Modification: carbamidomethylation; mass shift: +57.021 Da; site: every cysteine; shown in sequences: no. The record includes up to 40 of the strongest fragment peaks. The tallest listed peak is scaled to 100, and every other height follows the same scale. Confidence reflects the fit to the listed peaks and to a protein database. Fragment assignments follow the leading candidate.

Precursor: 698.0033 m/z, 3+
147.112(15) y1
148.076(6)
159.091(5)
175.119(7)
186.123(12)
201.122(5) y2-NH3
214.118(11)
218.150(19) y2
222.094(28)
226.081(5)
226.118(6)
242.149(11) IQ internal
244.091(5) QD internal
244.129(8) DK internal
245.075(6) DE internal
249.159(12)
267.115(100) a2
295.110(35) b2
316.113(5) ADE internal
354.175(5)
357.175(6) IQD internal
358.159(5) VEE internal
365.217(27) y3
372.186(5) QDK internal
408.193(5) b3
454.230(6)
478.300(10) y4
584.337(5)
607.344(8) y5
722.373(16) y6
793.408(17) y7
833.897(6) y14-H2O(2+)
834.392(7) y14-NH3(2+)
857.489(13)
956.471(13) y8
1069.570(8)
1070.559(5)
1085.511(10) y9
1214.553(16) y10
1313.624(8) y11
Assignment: MYIQDKVEEYADEIFAK
Match confidence: near certain
Elemental formula: C95H142N20O31S
Precursor error: +0.5 ppm
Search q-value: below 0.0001
Protein match: ferredoxin--NADP(+) reductase (PHATRDRAFT_23717, B7GCT8)
Neutral mass: 2090.988 Da
Order not fixed by the main ion series: M1-Y2, Q4-K6

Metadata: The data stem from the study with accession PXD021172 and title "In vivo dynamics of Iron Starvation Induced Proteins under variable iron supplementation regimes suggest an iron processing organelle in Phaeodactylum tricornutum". Sampled organism(s): Phaeodactylum tricornutum. Conditions of this sample: material: cells. The proteins underwent trypsin digestion. Instrument for these spectra: Q Exactive Plus.